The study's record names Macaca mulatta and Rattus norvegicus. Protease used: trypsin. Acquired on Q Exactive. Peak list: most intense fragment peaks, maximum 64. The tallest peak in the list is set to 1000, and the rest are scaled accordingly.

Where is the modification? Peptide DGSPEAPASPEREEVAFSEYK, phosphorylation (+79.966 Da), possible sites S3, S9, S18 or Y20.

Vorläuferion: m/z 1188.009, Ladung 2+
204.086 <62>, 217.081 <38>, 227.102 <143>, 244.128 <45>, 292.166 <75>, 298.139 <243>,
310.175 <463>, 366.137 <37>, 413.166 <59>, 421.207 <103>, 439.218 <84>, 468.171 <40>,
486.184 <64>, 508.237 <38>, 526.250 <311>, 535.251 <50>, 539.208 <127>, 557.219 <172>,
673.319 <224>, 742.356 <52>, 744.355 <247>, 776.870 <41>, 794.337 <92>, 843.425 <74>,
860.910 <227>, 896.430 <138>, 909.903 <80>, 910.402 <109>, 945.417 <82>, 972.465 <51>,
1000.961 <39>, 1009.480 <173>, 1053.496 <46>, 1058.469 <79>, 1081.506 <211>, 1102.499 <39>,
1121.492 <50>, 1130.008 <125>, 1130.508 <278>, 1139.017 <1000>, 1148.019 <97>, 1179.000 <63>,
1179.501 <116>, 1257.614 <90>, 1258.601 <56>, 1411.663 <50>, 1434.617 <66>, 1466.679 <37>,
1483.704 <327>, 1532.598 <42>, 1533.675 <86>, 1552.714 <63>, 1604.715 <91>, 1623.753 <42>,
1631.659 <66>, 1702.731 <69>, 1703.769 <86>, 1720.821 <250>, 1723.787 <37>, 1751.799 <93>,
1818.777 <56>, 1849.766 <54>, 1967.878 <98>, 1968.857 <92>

Site: S9. Peptide: DGSPEAPAS(+79.97)PEREEVAFSEYK. Fits S9, not S3: b6 at 557.219, y15++ at 909.903 and y16++ at 945.417. Supporting ion data: y4 at 526.250, y6 at 744.355 and y12 at 1483.704. Fit: S9, not S18. The assignment to S9 agrees with y2 at 310.175, y4 at 526.250 and y12 at 1483.704, while the assignment to Y20 does not.

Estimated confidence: 0.99
Ions assigned:
precursor-H3PO4++: 1139.02
y2: 310.18
y12: 1483.70
y4: 526.25
y15-H3PO4: 1720.82
y6: 744.36
int(PEA): 298.14
y15-H3PO4++: 860.91
y5: 673.32
y20-H3PO4++: 1081.51
y18-H3PO4++: 1009.48
b6: 557.22
int(PE): 227.10
y16-H3PO4++: 896.43
b6-H2O: 539.21
precursor-NH3++: 1179.50
y15++ isotope: 910.40
y3-H2O: 421.21
b19-H3PO4: 1967.88
b17-H3PO4: 1751.80
b9-H3PO4: 794.34
b16-H3PO4: 1604.72
y10: 1257.61
b15-H3PO4: 1533.68
y3: 439.22
y16++: 945.42
y15++: 909.90
y18++: 1058.47
y2-H2O: 292.17
y7: 843.43
b14-H3PO4: 1434.62
b15: 1631.66
b5: 486.18
precursor-H2O++: 1179.00
y13-H3PO4: 1552.71
y15: 1818.78
b17: 1849.77
y12++: 742.36
y8: 972.47
y20-H2O++: 1121.49
y14-H3PO4: 1623.75
b14: 1532.60
y13-H3PO4++: 776.87
b5-H2O: 468.17
y4-H2O: 508.24
int(SE): 217.08
y12-NH3: 1466.68